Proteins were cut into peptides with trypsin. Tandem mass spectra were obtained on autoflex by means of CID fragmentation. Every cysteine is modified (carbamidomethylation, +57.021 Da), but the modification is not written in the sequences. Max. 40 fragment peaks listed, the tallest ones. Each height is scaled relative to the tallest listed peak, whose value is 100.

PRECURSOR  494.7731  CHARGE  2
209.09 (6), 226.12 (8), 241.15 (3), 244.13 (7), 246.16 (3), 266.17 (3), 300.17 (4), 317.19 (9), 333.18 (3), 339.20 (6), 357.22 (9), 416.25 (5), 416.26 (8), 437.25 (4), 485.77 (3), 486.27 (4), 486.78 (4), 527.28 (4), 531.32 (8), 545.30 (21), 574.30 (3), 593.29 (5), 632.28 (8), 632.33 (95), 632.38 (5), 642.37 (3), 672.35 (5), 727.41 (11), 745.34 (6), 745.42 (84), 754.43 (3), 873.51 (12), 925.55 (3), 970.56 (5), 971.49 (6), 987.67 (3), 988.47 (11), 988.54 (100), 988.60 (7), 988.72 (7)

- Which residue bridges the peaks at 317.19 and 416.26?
  The two peaks differ by 99.07; this matches valine (V), residue mass 99.07.

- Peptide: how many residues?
  The peptide has 9 residues.

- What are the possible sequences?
  DKLSEVAAR
Assignment confidence: high

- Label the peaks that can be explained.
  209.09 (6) n/a, 226.12 (8) b2-H2O, 241.15 (3) n/a, 244.13 (7) b2, 246.16 (3) y2, 266.17 (3) n/a, 300.17 (4) y3-NH3, 317.19 (9) y3, 333.18 (3) n/a, 339.20 (6) b3-H2O, 357.22 (9) b3, 416.25 (5) n/a, 416.26 (8) y4, 437.25 (4) n/a, 485.77 (3) p-H2O++, 486.27 (4) p-NH3++, 486.78 (4) n/a, 527.28 (4) n/a, 531.32 (8) n/a, 545.30 (21) y5, 574.30 (3) n/a, 593.29 (5) n/a, 632.28 (8) n/a, 632.33 (95) y6, 632.38 (5) n/a, 642.37 (3) n/a, 672.35 (5) b6, 727.41 (11) y7-H2O, 745.34 (6) n/a, 745.42 (84) y7, 754.43 (3) n/a, 873.51 (12) y8, 925.55 (3) n/a, 970.56 (5) n/a, 971.49 (6) n/a, 987.67 (3) n/a, 988.47 (11) n/a, 988.54 (100) p, 988.60 (7) n/a, 988.72 (7) n/a

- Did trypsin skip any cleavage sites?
  1 left uncut: after K2.